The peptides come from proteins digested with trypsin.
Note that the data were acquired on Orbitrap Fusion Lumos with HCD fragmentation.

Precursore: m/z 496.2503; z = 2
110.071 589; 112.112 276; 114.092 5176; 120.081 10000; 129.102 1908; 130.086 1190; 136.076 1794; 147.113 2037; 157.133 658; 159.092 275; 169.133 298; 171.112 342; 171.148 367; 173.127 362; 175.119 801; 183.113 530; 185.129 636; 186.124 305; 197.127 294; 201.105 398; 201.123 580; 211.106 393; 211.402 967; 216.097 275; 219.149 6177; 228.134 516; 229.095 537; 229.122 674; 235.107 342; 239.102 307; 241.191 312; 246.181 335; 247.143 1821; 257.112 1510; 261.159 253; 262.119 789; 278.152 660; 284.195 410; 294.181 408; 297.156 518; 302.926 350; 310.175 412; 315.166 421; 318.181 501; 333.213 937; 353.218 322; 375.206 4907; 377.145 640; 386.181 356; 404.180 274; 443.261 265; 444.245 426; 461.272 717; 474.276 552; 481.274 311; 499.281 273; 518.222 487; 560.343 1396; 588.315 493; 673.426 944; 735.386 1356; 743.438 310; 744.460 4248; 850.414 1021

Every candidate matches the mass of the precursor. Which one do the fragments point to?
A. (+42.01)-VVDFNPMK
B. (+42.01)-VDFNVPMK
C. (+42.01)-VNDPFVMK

B fits best. Matches (b and y ions) = 4 for A, 10 for B and 3 for C.

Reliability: fairly high
Peak assignments: 147.113 y1; 278.152 y2; 375.206 y3; 474.276 y4; 588.315 y5; 735.386 y6; 850.414 y7; 257.112 b2; 404.180 b3; 518.222 b4; 129.102 y1-H2O; 130.086 y1-NH3; 239.102 b2-H2O; 114.092 a1; 229.122 a2; 169.133 internal-VP-CO; 197.127 internal-VP; 262.119 internal-FN; 377.145 internal-DFN; 120.081 F immonium